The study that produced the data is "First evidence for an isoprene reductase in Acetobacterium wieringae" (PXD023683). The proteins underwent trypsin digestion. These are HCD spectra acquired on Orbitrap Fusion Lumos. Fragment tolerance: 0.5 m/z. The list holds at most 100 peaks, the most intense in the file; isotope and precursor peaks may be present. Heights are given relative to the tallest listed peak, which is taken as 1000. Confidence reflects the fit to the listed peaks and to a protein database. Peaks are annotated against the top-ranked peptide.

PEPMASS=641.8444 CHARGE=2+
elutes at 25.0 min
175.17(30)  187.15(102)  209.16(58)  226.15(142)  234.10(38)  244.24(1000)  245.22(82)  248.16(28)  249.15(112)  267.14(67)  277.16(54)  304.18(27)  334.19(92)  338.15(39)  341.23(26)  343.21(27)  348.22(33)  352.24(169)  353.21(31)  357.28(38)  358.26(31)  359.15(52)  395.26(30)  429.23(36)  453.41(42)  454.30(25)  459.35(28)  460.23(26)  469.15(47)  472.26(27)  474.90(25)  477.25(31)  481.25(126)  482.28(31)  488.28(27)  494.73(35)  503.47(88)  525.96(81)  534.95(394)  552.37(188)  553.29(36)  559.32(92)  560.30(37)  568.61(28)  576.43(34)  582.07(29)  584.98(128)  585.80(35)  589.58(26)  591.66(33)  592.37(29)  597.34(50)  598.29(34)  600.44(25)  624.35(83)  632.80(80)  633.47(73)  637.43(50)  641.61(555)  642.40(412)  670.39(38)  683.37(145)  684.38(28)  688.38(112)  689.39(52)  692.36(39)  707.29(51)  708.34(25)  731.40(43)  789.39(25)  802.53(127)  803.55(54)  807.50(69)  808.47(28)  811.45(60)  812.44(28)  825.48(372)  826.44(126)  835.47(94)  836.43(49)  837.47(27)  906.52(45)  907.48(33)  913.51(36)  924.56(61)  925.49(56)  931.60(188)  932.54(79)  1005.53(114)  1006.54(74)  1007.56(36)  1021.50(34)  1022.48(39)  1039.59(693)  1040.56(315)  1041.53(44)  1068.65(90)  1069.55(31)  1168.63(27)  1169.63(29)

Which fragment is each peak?
* 244.24 = y2
* 472.26 = y4
* 600.44 = y5
* 731.40 = y6
* 802.53 = y7
* 931.60 = y8
* 1068.65 = y9
* 534.95 = y9++
* 352.24 = b3
* 481.25 = b4
* 552.37 = b5
* 683.37 = b6
* 811.45 = b7
* 924.56 = b8
* 1039.59 = b9
* 226.15 = y2-H2O
* 341.23 = y3-H2O
* 913.51 = y8-H2O
* 525.96 = y9-H2O++
* 334.19 = b3-H2O
* 906.52 = b8-H2O
* 1021.50 = b9-H2O
* 1022.48 = b9-NH3
* 187.15 = a2
* 453.41 = a4
* 632.80 = parent-H2O++
* 353.21 = b3 13C
* 482.28 = b4 13C
* 553.29 = b5 13C
* 684.38 = b6 13C
* 803.55 = y7 13C
* 812.44 = b7 13C
* 932.54 = y8 13C
* 1040.56 = b9 13C
* 1069.55 = y9 13C

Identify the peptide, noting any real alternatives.
* TLHEAMKIDPK	0.99

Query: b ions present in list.
b3, b4, b5, b6, b7, b8 and b9.

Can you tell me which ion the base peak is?
Ion: y2. m/z: 244.24. Corresponds to the last 2 residues (PK), charge 1+.

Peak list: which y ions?
y2, y4, y5, y6, y7, y8 and y9.

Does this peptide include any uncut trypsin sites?
1, namely after K7.